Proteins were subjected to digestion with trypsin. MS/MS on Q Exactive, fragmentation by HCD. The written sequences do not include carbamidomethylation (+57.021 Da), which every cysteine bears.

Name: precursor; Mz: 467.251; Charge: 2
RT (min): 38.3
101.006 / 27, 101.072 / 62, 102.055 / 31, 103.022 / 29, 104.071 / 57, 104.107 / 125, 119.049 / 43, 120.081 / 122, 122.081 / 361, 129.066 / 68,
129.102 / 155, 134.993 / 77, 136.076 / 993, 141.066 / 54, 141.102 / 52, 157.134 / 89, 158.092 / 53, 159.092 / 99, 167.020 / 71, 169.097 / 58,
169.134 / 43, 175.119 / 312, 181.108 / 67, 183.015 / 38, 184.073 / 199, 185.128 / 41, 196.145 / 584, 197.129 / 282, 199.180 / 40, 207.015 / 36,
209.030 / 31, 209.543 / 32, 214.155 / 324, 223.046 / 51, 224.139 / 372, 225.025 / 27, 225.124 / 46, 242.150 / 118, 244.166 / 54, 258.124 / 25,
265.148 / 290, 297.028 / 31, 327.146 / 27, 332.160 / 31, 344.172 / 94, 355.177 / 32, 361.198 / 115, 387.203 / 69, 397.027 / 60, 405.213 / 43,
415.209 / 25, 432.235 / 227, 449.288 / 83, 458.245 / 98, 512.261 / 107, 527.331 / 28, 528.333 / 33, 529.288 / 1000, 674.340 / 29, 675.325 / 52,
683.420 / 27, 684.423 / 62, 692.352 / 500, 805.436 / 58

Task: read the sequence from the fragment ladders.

Charge 2+ and m/z 467.251 put the neutral mass of the precursor at 932.487 Da.

y series read C-terminus first; origin at water plus a proton (19.018):
y1 175.119: +156.101 = R
y2 361.198: +186.079 = W
y3 432.235: +71.037 = A
y4 529.288: +97.053 = P
y5 692.352: +163.064 = Y
y6 805.436: +113.084 = L/I
Subtracting the last y ion from MH+: 128.06 = Q

b ions in order from the N-terminus, measured from a proton (1.007):
b2 242.150: +241.143 = maybe L/I + Q; order not shown
b3 405.213: +163.063 = Y

QLYPAWR matches; calculated mass 932.487 Da. Note that the steps do not separate L from I.

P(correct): 0.99
Peaks accounted for: 101.072 a1 | 136.076 imm Y | 141.102 internal-PA-28 | 158.092 y1-17 | 159.092 imm W | 169.097 internal-PA | 175.119 y1 | 214.155 a2 | 224.139 b2-18 | 225.124 b2-17 | 242.150 b2 | 258.124 internal-AW | 265.148 y4^2 | 332.160 internal-YPA | 344.172 y2-17 | 355.177 internal-PAW | 361.198 y2 | 387.203 b3-18 | 405.213 b3 | 415.209 y3-17 | 432.235 y3 | 458.245 precursor-18^2 | 512.261 y4-17 | 529.288 y4 | 675.325 y5-17 | 692.352 y5 | 805.436 y6